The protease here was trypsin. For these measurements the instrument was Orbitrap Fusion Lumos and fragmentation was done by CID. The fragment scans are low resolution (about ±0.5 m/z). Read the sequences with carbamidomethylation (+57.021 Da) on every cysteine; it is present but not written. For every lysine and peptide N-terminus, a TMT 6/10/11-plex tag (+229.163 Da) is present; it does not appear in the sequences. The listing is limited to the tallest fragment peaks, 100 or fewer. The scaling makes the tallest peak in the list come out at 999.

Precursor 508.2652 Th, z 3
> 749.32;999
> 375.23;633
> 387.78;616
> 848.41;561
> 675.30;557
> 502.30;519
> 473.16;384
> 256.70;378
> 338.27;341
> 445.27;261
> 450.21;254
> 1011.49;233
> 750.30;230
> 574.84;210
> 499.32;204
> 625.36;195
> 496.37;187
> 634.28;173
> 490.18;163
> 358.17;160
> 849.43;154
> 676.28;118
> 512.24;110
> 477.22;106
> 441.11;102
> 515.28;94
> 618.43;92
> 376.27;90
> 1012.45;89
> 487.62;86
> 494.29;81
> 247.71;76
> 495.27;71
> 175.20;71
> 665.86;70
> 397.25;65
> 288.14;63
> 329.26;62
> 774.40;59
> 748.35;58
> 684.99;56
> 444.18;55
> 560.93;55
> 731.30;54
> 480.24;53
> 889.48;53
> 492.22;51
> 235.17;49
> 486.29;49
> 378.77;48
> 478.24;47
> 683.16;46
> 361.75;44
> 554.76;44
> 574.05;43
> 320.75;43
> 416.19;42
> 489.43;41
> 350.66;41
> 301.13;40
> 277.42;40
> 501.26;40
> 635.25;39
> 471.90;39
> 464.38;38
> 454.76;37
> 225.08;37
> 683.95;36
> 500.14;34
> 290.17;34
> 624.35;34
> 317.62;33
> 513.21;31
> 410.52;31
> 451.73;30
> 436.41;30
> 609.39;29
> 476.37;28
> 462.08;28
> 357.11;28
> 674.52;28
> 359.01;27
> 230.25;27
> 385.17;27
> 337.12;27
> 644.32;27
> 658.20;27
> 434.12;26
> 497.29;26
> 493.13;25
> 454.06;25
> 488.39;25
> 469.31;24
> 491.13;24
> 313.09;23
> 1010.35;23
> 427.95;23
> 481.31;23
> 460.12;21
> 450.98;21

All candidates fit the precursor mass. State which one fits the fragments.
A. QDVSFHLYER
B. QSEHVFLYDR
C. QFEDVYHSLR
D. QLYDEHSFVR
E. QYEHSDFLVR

C = QFEDVYHSLR.

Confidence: 0.99
Assigned peaks: [(749.32, "b4"), (375.23, "y3"), (387.78, "y6++"), (848.41, "b5"), (675.30, "y5"), (502.30, "precursor-H2O+++"), (256.70, "y4++"), (338.27, "y5++"), (445.27, "y7++"), (1011.49, "b6"), (750.30, "b4 isotope"), (574.84, "b7++"), (634.28, "b3"), (358.17, "b1"), (849.43, "b5 isotope"), (676.28, "y5 isotope"), (512.24, "y4"), (477.22, "a2"), (618.43, "b8++"), (376.27, "y3 isotope"), (1012.45, "b6 isotope"), (494.29, "y4-H2O"), (288.14, "y2"), (774.40, "y6"), (731.30, "b4-H2O"), (889.48, "y7"), (635.25, "b3 isotope"), (513.21, "y4 isotope"), (359.01, "b1 isotope")]